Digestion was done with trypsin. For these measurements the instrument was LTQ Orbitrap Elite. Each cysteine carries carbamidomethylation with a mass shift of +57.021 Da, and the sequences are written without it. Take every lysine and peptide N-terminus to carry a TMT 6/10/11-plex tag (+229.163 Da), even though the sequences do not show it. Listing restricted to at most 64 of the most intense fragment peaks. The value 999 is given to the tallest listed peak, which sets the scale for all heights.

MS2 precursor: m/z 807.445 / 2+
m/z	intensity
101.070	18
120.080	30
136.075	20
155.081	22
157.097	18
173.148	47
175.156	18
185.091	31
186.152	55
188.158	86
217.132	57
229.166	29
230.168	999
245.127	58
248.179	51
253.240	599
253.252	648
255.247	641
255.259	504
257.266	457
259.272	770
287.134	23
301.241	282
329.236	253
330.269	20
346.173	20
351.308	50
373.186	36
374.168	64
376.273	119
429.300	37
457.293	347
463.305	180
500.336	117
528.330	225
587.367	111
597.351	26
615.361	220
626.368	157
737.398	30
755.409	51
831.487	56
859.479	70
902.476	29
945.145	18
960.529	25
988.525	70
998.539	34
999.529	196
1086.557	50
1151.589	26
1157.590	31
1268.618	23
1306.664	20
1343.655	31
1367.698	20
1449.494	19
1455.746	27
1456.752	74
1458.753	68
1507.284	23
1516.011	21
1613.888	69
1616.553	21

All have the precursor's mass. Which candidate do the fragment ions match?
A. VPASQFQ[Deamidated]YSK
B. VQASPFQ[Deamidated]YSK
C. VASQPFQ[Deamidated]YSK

VQASPFQ[Deamidated]YSK, labeled B. Matched fragment ions of the b and y series: 9 for A, 15 for B and 11 for C.

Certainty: 0.99
Fragment ions: immonium Q (101.07), immonium F (120.08), immonium Y (136.08), whole tag (230.17), internal QAS (287.13), a1 (301.24), b1 (329.24), internal PFQ[Deamidated] (374.17), y1 (376.27), a2 (429.30), b2 (457.29), y2 (463.31), a3 (500.34), b3 (528.33), a4 (587.37), b4-H2O (597.35), b4 (615.36), y3 (626.37), y4-H2O (737.40), y4 (755.41), a6 (831.49), b6 (859.48), y5 (902.48), a7 (960.53), b7 (988.53), y6 (999.53), y7 (1086.56), b8 (1151.59), y8 (1157.59), y9-NH3 (1268.62), precursor (1613.89)